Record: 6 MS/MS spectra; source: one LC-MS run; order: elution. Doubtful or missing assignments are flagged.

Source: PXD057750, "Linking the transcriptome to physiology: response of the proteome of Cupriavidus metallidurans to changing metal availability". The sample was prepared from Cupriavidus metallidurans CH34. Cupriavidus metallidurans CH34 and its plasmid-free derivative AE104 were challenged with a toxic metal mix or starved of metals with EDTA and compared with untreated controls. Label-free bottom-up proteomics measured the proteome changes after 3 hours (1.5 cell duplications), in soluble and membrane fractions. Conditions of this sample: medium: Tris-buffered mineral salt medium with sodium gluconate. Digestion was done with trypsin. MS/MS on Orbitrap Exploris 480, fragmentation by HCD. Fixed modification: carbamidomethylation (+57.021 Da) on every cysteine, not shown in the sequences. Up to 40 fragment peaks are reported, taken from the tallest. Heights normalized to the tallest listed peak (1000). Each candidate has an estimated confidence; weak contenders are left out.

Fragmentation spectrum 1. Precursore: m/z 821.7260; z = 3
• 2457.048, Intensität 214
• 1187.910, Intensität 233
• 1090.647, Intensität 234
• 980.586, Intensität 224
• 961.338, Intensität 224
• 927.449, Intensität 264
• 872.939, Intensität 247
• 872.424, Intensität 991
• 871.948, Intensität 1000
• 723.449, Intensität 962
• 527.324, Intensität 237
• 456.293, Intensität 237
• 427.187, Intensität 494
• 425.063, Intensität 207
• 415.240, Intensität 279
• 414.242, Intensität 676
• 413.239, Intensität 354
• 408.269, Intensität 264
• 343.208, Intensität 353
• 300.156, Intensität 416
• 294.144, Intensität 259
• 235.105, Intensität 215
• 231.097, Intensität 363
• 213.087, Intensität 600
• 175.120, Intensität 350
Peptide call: ETVDFEPNYDGSEKEPGILPAR
Confidence: fairly high, 90%
Alternative assignments: -
Calculated mass: 2462.1601 Da | Cleavages seen: 7 of 21 | Protein match: DNA gyrase subunit A (gyrA, Q1LQH7)
Ions assigned: {"175.12": "y1", "343.21": "y3", "456.29": "y4", "723.45": "y7", "980.59": "y9", "871.95": "y16^2", "231.10": "b2", "927.45": "y17-H2O^2", "213.09": "b2-H2O", "427.19": "b4-H2O"}

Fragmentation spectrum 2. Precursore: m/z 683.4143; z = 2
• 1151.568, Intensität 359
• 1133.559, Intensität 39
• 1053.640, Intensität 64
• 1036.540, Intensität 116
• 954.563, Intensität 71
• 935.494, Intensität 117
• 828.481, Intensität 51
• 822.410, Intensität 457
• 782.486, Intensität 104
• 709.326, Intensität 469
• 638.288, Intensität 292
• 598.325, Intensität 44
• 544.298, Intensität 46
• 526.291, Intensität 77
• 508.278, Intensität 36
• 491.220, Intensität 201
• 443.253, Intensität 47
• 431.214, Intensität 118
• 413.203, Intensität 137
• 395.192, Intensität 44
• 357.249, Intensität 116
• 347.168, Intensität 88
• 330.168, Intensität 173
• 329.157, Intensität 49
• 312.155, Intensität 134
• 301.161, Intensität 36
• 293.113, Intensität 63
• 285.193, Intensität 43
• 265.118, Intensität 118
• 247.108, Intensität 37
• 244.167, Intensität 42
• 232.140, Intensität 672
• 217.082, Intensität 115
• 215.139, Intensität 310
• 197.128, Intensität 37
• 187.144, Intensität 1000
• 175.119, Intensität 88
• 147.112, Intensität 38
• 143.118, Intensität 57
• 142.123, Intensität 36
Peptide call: AAGIVTAPGGLGLIR
Confidence: fairly high, 90%
Alternative assignments: -
Calculated mass: 1364.8140 Da | Cleavages seen: 4 of 14 | Protein match: Glycine cleavage T protein (Aminomethyl transferase) (gcvT, Q1LMB7)
Ions assigned: {"175.12": "y1", "782.49": "y8", "954.56": "y10", "1053.64": "y11"}

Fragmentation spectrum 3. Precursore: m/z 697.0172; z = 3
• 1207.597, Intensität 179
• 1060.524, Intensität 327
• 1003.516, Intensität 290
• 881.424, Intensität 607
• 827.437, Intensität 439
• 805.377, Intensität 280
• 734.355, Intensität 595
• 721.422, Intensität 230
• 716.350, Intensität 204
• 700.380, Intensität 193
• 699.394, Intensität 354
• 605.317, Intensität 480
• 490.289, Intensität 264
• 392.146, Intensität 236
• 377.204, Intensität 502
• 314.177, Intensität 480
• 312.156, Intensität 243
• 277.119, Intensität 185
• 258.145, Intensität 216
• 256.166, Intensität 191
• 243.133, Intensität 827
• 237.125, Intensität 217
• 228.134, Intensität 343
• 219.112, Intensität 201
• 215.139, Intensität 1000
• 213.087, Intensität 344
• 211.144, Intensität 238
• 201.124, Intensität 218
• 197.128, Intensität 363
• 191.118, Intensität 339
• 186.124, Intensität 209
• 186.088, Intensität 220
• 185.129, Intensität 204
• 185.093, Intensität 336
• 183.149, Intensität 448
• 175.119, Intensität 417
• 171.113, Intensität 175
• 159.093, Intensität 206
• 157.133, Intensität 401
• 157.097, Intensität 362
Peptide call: ASFATVQDGSGQIQFYITR
Confidence: low, 60%
Alternative assignments: -
Ions assigned: {"175.12": "y1", "699.39": "y5", "827.44": "y6", "186.12": "y3-H2O^2"}

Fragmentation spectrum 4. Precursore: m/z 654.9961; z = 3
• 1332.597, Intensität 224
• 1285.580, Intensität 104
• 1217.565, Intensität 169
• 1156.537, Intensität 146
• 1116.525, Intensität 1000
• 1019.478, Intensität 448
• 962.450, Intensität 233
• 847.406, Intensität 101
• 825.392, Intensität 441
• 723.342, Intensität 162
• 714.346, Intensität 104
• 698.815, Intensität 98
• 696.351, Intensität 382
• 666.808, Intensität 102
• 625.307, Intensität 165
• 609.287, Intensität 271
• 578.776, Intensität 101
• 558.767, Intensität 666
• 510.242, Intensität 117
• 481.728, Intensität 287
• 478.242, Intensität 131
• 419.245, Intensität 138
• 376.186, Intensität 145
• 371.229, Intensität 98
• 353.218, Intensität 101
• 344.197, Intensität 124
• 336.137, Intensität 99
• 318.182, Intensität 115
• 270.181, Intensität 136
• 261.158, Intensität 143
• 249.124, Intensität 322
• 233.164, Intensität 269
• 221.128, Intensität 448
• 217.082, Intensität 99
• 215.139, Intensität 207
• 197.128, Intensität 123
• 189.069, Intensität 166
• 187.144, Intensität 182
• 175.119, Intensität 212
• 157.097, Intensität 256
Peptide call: GVITFLDTPGHEAFTAMR
Confidence: high, 99%
Alternative assignments: -
Calculated mass: 1961.9669 Da | Cleavages seen: 14 of 17 | Protein match: Translation initiation factor IF-2 (infB, Q1LLR6)
Ions assigned: {"175.12": "y1", "478.24": "y4", "625.31": "y5", "696.35": "y6", "825.39": "y7", "962.45": "y8", "481.73": "y8^2", "1019.48": "y9", "510.24": "y9^2", "1116.53": "y10", "558.77": "y10^2", "1217.57": "y11", "609.29": "y11^2", "1332.60": "y12", "666.81": "y12^2", "723.34": "y13^2", "847.41": "y15^2", "157.10": "b2", "270.18": "b3", "371.23": "b4", "714.35": "y13-H2O^2", "353.22": "b4-H2O", "187.14": "internal-IT-CO", "197.13": "internal-IT-H2O", "215.14": "internal-IT", "217.08": "internal-DT", "221.13": "internal-TF-CO", "233.16": "internal-FL-CO", "249.12": "internal-TF", "261.16": "internal-FL", "376.19": "internal-FLD"}

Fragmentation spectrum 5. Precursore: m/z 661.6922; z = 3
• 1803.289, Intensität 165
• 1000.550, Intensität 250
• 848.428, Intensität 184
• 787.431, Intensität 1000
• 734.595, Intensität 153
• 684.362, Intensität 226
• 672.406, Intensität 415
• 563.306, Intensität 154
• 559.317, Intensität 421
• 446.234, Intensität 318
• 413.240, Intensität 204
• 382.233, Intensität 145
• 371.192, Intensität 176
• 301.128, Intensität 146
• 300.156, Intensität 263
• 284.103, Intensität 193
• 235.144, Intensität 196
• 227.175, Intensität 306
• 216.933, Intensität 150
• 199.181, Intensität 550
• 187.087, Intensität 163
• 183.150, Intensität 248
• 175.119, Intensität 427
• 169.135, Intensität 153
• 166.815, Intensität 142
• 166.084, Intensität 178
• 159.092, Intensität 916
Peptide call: LLADIAAEWNVDLLEAAR
Confidence: fairly high, 90%
Alternative assignments: -
Calculated mass: 1982.0473 Da | Cleavages seen: 8 of 17 | Protein match: D-aminoacylase (N-acyl-D-amino-acid deacylase) (Rmet_4772, Q1LDZ2)
Ions assigned: {"175.12": "y1", "446.23": "y4", "559.32": "y5", "672.41": "y6", "787.43": "y7", "1000.55": "y9", "227.18": "b2", "413.24": "b4", "199.18": "a2", "300.16": "internal-LAD", "301.13": "internal-WN", "371.19": "internal-ADIA", "159.09": "imm. W"}

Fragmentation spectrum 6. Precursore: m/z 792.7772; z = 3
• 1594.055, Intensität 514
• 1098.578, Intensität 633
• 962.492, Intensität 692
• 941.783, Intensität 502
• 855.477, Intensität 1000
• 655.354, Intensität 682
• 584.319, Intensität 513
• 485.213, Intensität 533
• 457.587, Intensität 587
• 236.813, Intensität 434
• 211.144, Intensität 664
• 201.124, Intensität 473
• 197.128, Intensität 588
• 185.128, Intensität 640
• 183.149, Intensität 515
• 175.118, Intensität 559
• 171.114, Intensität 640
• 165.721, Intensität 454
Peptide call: LATPEIGVAIEALATASLASQPPR
Confidence: fairly high, 90%
Alternative assignments: -
Calculated mass: 2375.3060 Da | Cleavages seen: 6 of 23 | Protein match: Transcriptional regulator, ArsR family (Rmet_5569, Q1LBP8)
Ions assigned: {"175.12": "y1", "584.32": "y5", "655.35": "y6", "855.48": "y8", "1098.58": "y11", "185.13": "b2"}